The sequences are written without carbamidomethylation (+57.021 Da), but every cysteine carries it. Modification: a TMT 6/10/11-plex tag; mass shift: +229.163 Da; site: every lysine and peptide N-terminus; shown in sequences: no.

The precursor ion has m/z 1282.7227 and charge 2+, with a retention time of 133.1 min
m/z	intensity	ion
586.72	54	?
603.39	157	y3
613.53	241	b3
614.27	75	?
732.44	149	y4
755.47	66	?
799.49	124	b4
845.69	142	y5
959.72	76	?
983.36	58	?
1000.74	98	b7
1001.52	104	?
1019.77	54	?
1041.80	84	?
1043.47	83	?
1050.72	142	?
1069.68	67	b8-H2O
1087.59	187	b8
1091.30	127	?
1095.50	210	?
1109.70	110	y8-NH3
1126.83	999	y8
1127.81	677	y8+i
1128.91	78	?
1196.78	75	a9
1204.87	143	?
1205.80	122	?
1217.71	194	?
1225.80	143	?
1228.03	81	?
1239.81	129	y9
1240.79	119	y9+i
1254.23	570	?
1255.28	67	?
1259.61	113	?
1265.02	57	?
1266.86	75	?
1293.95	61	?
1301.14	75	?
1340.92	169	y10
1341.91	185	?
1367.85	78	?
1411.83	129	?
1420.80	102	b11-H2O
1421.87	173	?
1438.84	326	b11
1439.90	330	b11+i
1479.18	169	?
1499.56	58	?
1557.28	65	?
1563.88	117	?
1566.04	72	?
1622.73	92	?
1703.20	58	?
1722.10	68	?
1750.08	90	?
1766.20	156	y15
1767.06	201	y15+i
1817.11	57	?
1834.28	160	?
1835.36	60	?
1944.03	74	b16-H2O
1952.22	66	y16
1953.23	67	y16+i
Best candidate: HVFWGSGSHTLPALLENLK, 99%
Modified residues: only the fixed ones
Formula: C114[13C]8H188N28[15N]2O30
Monoisotopic mass: 2563.4317 Da
Matched intensity: 51%
Backbone bonds with an ion: 10 of 18
Source protein: Transferrin receptor protein 1 (TFRC, P02786)
Protein positions: 699-717
Species: Homo sapiens
Precursor neutral mass: 2563.431 Da
Order not fixed by the main ion series: H1-F3, G5-G7, P12-L14, N17-K19

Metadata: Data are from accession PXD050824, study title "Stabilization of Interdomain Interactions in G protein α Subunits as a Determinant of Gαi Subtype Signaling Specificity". Biological source: Homo sapiens. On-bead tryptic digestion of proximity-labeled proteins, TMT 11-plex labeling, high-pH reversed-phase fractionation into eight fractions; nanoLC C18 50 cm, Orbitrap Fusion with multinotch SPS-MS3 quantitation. Digested with trypsin. Fragment spectra were generated by CID and measured on Orbitrap Fusion. Expect fragment mass errors of up to 0.5 m/z.